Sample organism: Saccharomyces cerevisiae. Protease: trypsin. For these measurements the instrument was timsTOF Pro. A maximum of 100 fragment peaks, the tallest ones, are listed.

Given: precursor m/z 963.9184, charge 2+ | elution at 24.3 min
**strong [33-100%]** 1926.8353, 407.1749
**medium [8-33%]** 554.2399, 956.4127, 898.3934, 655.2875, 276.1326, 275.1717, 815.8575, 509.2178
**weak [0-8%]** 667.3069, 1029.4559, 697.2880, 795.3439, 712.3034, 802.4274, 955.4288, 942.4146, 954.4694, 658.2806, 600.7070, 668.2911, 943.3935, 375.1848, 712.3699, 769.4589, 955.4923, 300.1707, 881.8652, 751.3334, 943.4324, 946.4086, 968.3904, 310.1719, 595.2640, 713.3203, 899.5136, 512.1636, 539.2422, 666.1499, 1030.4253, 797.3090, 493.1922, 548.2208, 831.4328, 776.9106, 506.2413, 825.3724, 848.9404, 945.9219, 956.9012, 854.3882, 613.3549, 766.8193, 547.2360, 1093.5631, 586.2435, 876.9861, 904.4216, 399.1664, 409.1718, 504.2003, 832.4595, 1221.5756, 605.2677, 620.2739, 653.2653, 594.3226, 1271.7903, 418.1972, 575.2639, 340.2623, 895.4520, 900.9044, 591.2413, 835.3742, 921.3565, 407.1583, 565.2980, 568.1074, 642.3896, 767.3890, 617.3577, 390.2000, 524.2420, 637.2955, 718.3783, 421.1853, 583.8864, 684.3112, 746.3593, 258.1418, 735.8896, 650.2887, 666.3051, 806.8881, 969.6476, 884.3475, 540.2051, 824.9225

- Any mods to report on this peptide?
  No.

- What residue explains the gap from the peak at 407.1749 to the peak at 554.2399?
  For a gap of 147.0650, the match is phenylalanine (F), with residue mass 147.0684.

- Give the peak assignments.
  1926.8353 p | 407.1749 b3 | 554.2399 b4 | 898.3934 b7 | 655.2875 b5 | 275.1717 y2 | 815.8575 y13-H2O²⁺ | 1029.4559 y8 | 795.3439 y6 | 712.3034 b6 | 942.4146 y7 | 968.3904 b8-NH3 | 493.1922 int SFEE | 421.1853 int WSF | 684.3112 a6 | 258.1418 y2-NH3 | 666.3051 y5

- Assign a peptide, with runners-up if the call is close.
  MFQFTGWSFEEDFQK 0.99

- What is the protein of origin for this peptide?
  Vacuolar cation-transporting ATPase YPK9 (YPK9, Q12697), residues 865 to 879.